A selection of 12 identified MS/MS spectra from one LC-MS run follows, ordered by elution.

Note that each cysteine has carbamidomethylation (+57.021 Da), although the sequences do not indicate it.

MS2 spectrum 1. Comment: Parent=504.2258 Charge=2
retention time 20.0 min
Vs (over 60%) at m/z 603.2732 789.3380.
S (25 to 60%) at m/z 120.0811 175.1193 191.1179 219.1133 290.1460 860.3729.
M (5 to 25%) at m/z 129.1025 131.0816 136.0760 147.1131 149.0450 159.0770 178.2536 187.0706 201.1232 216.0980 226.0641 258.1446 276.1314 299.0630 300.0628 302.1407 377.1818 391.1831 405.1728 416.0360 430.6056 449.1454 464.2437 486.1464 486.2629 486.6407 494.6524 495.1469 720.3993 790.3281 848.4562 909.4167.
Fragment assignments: [(175.1193, "y1 +R"), (290.1460, "y2 +D"), (302.1407, "y5++ +PTD"), (789.3380, "y7 +GE"), (860.3729, "y8 +A"), (219.1133, "b2 +FA"), (276.1314, "b3 +G"), (405.1728, "b4 +E"), (603.2732, "b6 +PT"), (191.1179, "a2"), (377.1818, "a4"), (159.0770, "int GE-CO"), (187.0706, "int GE"), (120.0811, "imm. F")]
Call: FAGEPTDDR 0.99
PTMs: none
Calculated mass: 1006.4356 Da
Mass error: +1.4 ppm
Backbone bonds with an ion: 7 of 8

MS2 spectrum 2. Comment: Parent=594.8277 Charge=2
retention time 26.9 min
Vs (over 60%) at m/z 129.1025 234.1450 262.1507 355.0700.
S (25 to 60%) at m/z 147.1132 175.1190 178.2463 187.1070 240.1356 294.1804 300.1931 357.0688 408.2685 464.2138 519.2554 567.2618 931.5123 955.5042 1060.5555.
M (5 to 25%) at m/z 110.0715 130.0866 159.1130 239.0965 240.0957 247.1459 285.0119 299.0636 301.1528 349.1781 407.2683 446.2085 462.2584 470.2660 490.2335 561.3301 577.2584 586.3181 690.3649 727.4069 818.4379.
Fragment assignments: [(147.1132, "y1 +K"), (234.1450, "y2 +S"), (349.1781, "y3 +D"), (462.2584, "y4 +L"), (561.3301, "y5 +V"), (690.3649, "y6 +E"), (818.4379, "y7 +Q"), (931.5123, "y8 +L"), (1060.5555, "y9 +E"), (727.4069, "b6"), (955.5042, "b8 +LD"), (129.1025, "y1-H2O"), (130.0866, "y1-NH3"), (240.1356, "b2-H2O"), (586.3181, "p-NH3++"), (470.2660, "int LQEV")]
Call: KELQEVLDSK 0.99
PTMs: none
Calculated mass: 1187.6398 Da
Mass error: +0.9 ppm
Backbone bonds with an ion: 9 of 9

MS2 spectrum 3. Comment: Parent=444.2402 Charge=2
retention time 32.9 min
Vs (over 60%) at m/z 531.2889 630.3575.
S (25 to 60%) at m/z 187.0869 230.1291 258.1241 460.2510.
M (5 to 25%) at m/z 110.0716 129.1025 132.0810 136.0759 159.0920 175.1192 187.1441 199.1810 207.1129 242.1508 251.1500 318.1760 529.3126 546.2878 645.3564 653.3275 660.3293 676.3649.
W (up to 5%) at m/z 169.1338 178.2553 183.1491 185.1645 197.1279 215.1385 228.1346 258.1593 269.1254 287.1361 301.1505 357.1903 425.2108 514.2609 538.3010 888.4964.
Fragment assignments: [(175.1192, "y1 +R"), (460.2510, "y4 +GVE"), (531.2889, "y5 +A"), (630.3575, "y6 +V"), (258.1241, "b2 +AW"), (357.1903, "b3 +V"), (287.1361, "y2-NH3"), (514.2609, "y5-NH3"), (230.1291, "a2"), (228.1346, "int VAG"), (159.0920, "imm. W")]
Call: AWVAGVER 0.99
PTMs: none
Calculated mass: 886.4661 Da
Mass error: -0.3 ppm
Backbone bonds with an ion: 4 of 7
Likely interfering peptide: AGLVDINGK/2 at m/z 443.75, with b3 242.1508, y3 318.1760, y5 546.2878, y6 645.3564

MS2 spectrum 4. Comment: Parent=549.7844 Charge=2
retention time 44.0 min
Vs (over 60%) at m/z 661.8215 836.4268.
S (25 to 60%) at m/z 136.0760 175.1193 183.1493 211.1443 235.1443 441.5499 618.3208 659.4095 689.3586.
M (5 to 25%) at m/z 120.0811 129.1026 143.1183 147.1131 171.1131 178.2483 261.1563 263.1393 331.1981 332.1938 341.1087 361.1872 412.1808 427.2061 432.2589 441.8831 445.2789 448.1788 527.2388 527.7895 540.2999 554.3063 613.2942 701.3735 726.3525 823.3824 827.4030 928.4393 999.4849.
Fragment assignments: [(175.1193, "y1 +R"), (432.2589, "y4 +GVT"), (618.3208, "y6 +GE"), (689.3586, "y7 +A"), (836.4268, "y8 +F"), (263.1393, "b2 +YV"), (235.1443, "a2"), (120.0811, "imm. F"), (136.0760, "imm. Y")]
Call: YVFAGEGVTR 0.99
PTMs: none
Calculated mass: 1097.5506 Da
Mass error: +3.4 ppm
Backbone bonds with an ion: 5 of 9
Likely interfering peptide: LPIPPEATTGEIHDR/3 at m/z 549.29, with b2 211.1443, y3 427.2061, y6 726.3525, y7 827.4030, y9 999.4849

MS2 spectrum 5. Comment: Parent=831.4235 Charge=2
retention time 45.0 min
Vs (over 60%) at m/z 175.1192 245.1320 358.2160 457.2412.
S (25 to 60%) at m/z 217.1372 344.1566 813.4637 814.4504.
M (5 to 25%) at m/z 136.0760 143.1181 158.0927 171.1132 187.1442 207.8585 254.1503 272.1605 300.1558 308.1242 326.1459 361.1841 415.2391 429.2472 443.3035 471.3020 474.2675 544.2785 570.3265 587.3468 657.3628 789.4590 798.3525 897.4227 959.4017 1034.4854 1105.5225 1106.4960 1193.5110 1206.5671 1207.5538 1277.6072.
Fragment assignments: [(798.3525, "y6"), (897.4227, "y7 +V"), (1034.4854, "y8 +H"), (1105.5225, "y9 +A"), (1206.5671, "y10 +T"), (1277.6072, "y11 +A"), (171.1132, "b2 +GI"), (272.1605, "b3 +T"), (254.1503, "b3-H2O"), (143.1181, "a2"), (136.0760, "imm. Y")]
Call: GITIATAHVEYETEK 0.99
PTMs: none
Calculated mass: 1660.8308 Da
Mass error: +1.0 ppm
Backbone bonds with an ion: 8 of 14

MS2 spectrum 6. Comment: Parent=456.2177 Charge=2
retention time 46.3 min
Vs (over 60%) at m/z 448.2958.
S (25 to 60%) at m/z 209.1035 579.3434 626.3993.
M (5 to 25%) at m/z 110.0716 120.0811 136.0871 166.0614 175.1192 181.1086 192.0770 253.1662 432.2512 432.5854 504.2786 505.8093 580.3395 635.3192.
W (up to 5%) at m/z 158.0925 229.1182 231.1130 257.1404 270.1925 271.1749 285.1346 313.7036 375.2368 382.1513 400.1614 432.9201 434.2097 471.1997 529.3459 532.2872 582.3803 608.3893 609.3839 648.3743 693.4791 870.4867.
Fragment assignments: [(175.1192, "y1 +R"), (375.2368, "y3 +SL"), (504.2786, "y4 +E"), (635.3192, "y5 +M"), (158.0925, "y1-NH3"), (270.1925, "y2-H2O"), (271.1749, "y2-NH3"), (120.0811, "imm. F")]
Call: EFMESLR 0.90
PTMs: none
Calculated mass: 910.4219 Da
Mass error: -1.1 ppm
Backbone bonds with an ion: 4 of 6

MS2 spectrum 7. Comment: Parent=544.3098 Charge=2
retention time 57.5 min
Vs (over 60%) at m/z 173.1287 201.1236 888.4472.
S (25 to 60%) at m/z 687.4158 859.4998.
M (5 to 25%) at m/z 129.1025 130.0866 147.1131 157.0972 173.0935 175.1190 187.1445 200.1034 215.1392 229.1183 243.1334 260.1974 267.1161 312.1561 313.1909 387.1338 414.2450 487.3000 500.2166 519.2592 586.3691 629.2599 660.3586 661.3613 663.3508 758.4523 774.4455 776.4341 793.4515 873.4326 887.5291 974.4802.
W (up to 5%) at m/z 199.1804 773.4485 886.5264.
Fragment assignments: [(175.1190, "y1 +R"), (487.3000, "y4 +AQI"), (586.3691, "y5 +V"), (687.4158, "y6 +T"), (758.4523, "y7 +A"), (859.4998, "y8 +T"), (229.1183, "b2 +DI"), (312.1561, "b3-H2O"), (201.1236, "a2")]
Call: DITATVAQIR 0.99
PTMs: none
Calculated mass: 1086.6033 Da
Mass error: +1.6 ppm
Backbone bonds with an ion: 6 of 9

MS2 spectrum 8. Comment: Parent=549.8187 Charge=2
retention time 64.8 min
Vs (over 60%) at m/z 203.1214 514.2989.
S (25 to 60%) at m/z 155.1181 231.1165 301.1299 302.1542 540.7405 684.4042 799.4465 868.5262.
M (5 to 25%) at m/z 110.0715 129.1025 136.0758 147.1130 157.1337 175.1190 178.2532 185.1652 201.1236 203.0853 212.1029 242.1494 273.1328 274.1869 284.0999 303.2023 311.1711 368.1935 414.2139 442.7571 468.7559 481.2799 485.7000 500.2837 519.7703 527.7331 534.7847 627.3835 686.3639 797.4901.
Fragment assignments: [(147.1130, "y1 +K"), (303.2023, "y3 +VG"), (514.2989, "y5 +PN"), (627.3835, "y6 +I"), (684.4042, "y7 +G"), (797.4901, "y8 +L"), (868.5262, "y9 +A"), (500.2837, "y10++ +M"), (231.1165, "b2 +VM"), (302.1542, "b3 +A"), (129.1025, "y1-H2O"), (203.1214, "a2"), (203.0853, "int MA"), (212.1029, "int PN"), (242.1494, "int ALG"), (311.1711, "int PNV"), (368.1935, "int PNVG")]
Call: VMALGIPNVGK 0.99
PTMs: none
Calculated mass: 1097.6267 Da
Mass error: -3.5 ppm
Backbone bonds with an ion: 8 of 10

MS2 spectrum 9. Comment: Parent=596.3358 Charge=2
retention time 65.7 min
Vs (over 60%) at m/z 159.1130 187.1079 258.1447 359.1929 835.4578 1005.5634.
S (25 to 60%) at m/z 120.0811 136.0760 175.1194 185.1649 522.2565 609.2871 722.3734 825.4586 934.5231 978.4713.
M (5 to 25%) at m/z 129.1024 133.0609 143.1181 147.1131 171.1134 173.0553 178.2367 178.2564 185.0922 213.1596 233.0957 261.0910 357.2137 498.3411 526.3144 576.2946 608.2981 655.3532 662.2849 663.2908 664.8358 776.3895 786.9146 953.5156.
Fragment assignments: [(147.1131, "y1 +K"), (359.1929, "y3 +PD"), (522.2565, "y4 +Y"), (609.2871, "y5 +S"), (722.3734, "y6 +L"), (835.4578, "y7 +L"), (934.5231, "y8 +V"), (1005.5634, "y9 +A"), (187.1079, "b2 +SV"), (258.1447, "b3 +A"), (357.2137, "b4 +V"), (129.1024, "y1-H2O"), (159.1130, "a2"), (143.1181, "int VA-CO"), (171.1134, "int VA"), (185.1649, "int VL-CO"), (213.1596, "int VL"), (136.0760, "imm. Y")]
Call: SVAVLLSYPDK 0.99
PTMs: none
Calculated mass: 1190.6547 Da
Mass error: +2.0 ppm
Backbone bonds with an ion: 8 of 10
Likely interfering peptide: EMVVLDM(ox)GAGIEHLTR/3 at m/z 596.30, with y1 175.1194, b2 261.0910, y4 526.3144, y5 655.3532, y7 825.4586, y9 953.5156

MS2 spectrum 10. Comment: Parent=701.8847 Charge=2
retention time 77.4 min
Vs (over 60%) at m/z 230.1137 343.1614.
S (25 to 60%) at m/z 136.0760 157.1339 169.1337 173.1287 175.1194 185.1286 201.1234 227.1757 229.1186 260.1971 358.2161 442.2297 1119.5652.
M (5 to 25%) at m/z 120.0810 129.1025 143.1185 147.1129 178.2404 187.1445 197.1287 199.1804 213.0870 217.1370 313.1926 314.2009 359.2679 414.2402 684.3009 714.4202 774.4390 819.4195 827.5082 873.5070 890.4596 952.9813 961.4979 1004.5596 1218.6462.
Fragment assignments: [(147.1129, "y1 +K"), (774.4390, "y7"), (873.5070, "y8 +V"), (1004.5596, "y9 +M"), (1119.5652, "y10 +D"), (1218.6462, "y11 +V"), (185.1286, "b2 +IA"), (129.1025, "y1-H2O"), (157.1339, "a2")]
Call: IAVDMVNEGLITK 0.98
PTMs: none
Calculated mass: 1401.7538 Da
Mass error: +0.8 ppm
Backbone bonds with an ion: 6 of 12

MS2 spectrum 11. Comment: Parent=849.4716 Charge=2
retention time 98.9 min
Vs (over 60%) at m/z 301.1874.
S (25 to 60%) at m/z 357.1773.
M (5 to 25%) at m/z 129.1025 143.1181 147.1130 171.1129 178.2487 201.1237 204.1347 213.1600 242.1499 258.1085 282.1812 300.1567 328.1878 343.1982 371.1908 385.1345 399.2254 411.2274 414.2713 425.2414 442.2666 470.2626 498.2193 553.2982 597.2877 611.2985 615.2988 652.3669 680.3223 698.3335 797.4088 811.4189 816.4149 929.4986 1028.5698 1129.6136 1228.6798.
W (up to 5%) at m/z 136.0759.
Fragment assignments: [(147.1130, "y1 +K"), (204.1347, "y2 +G"), (301.1874, "y3 +P"), (414.2713, "y4 +I"), (816.4149, "y8"), (929.4986, "y9 +I"), (1028.5698, "y10 +V"), (1129.6136, "y11 +T"), (1228.6798, "y12 +V"), (171.1129, "b2 +VA"), (242.1499, "b3 +A"), (357.1773, "b4 +D"), (470.2626, "b5 +I"), (129.1025, "y1-H2O"), (652.3669, "b7-H2O"), (143.1181, "a2"), (442.2666, "a5"), (201.1237, "int VT"), (213.1600, "int IV"), (258.1085, "int AAD"), (300.1567, "int ADI"), (328.1878, "int DIV"), (371.1908, "int AADI"), (399.2254, "int ADIV")]
Call: VAADIVTVIDDATIPGK 0.99
PTMs: none
Calculated mass: 1696.9247 Da
Mass error: +2.3 ppm
Backbone bonds with an ion: 12 of 16

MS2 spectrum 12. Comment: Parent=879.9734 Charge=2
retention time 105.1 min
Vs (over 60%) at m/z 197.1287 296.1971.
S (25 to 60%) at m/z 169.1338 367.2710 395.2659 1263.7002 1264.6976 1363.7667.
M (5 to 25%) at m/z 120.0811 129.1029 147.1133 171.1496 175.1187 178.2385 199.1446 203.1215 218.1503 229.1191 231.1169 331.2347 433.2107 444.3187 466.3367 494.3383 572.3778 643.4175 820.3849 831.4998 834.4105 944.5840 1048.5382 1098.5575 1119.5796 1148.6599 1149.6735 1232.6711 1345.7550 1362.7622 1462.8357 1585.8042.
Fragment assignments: [(175.1187, "y1 +R"), (834.4105, "y7"), (1048.5382, "y9 +TL"), (1119.5796, "y10 +A"), (1232.6711, "y11 +L"), (1345.7550, "y12 +L"), (229.1191, "b2 +VE")]
Call: VEGQLLATLLNGPYDR 0.90
PTMs: none
Calculated mass: 1757.9312 Da
Mass error: +0.6 ppm
Backbone bonds with an ion: 7 of 15
Likely interfering peptide: VPVVVDGFISTAGALLAK/2 at m/z 879.02, with y1 147.1133, b2 197.1287, y2 218.1503, b3 296.1971, y3 331.2347, b4 395.2659, y4 444.3187, y6 572.3778, y7 643.4175, y10 944.5840, y12 1148.6599, y13 1263.7002, y14 1362.7622

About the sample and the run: Derived from Moorella thermoacetica ATCC 39073. Experimental condition: strain: ATCC 39073. The digest was prepared with trypsin. Spectra were acquired by HCD fragmentation; the instrument was Orbitrap Fusion Lumos.